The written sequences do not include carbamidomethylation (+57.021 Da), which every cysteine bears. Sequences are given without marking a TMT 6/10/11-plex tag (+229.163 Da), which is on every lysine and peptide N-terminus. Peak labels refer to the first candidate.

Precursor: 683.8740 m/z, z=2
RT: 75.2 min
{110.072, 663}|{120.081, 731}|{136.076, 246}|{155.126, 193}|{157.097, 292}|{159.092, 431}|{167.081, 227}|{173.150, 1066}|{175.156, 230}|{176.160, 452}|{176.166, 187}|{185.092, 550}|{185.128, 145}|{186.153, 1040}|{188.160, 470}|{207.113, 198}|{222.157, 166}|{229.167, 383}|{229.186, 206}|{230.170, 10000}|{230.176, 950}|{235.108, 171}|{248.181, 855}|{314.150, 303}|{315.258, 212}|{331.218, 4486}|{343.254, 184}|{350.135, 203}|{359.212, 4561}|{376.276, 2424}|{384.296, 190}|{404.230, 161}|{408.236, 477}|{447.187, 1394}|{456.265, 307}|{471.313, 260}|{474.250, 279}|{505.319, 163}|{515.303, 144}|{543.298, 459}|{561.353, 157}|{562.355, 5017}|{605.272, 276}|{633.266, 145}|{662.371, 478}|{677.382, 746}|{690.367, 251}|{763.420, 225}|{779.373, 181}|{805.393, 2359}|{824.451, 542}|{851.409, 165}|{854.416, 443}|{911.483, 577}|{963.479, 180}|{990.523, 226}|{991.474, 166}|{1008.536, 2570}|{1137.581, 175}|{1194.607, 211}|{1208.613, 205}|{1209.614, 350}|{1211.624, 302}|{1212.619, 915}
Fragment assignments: 376.276 is y1 +K; 562.355 is y2 +W; 677.382 is y3 +D; 824.451 is y4 +F; 911.483 is y5 +S; 1008.536 is y6 +P; 359.212 is b1 +E; 456.265 is b2 +P; 543.298 is b3 +S; 690.367 is b4 +F; 805.393 is b5 +D; 991.474 is b6 +W; 990.523 is y6-18; 331.218 is a1; 515.303 is a3; 662.371 is a4; 963.479 is a6; 157.097 is PS-28 internal; 167.081 is PS-18 internal; 185.092 is PS internal; 207.113 is SF-28 internal; 235.108 is SF internal; 350.135 is SFD internal; 447.187 is PSFD internal; 633.266 is PSFDW internal; 120.081 is imm(F); 159.092 is imm(W); 230.170 is cleaved tag
Interpretation: EPSFDWK
Reliability: 99%
Formula: C59[13C]8H97N11[15N]2O17
Calculated monoisotopic mass: 1365.7334 Da
Mass error: +0.0 ppm
Matched intensity: 75%
Backbone bonds with an ion: 6 of 6
Precursor neutral mass: 1365.733 Da
Order taken from the database: none

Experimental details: Sampled organism(s): Homo sapiens. Conditions of this sample: run type: fraction series; material: cells; fraction: 5. The sample was digested using trypsin. Acquisition: HCD on Q Exactive HF.